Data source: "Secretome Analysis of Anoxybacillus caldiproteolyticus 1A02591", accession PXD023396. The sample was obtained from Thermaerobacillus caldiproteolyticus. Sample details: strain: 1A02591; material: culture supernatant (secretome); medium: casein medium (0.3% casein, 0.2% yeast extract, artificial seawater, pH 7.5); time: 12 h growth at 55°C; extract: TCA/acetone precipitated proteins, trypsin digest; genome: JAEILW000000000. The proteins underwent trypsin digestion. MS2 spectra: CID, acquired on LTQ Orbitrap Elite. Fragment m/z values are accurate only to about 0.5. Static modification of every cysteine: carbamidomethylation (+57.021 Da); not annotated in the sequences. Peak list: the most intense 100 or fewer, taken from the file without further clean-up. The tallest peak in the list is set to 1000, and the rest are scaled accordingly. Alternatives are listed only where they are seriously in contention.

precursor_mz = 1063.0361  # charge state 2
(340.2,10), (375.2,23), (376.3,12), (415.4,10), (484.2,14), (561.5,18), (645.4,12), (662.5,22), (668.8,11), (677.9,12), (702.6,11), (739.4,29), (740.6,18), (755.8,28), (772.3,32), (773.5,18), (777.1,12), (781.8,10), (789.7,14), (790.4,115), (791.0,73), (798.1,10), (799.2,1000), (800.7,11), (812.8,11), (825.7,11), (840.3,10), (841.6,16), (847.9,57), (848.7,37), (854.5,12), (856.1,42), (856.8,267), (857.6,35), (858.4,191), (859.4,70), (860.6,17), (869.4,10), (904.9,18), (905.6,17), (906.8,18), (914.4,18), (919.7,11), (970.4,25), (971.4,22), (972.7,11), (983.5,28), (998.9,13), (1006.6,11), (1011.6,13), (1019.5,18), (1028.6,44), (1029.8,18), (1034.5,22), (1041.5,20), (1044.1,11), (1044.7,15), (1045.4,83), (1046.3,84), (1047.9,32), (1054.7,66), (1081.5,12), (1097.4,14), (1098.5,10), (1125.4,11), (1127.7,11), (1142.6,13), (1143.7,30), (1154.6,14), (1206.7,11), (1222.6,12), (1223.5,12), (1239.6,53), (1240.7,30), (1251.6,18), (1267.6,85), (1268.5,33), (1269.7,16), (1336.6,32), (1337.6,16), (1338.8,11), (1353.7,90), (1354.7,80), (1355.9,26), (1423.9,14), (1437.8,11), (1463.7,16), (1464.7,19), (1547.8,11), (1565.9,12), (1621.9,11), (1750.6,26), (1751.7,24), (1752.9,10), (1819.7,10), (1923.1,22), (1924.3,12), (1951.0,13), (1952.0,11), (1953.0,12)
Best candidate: GQLDDSRPNNGIPVTGESIR (prob. 0.99)
Modifications: none
Elemental formula: C87H145N29O33
Bond coverage: 10 of 19
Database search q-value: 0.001
Source protein: Peroxiredoxin (HNR31_002113, A0A7V9Z7E9)
Protein's organism: Thermaerobacillus caldiproteolyticus
Measured neutral mass: 2124.058 Da
Labelled peaks:
375.2: y3+
662.5: y6+
772.3: b7+
773.5: b7+ isotope
790.4: y15-H2O++ or y15-NH3++
799.2: y15++
856.8: y16++
858.4: y8+
859.4: y8+ isotope
970.4: y18++
983.5: b9+
1028.6: y10+
1029.8: y10+ isotope
1034.5: y19++
1267.6: b12+
1268.5: b12+ isotope
1353.7: y13+
1354.7: y13+ isotope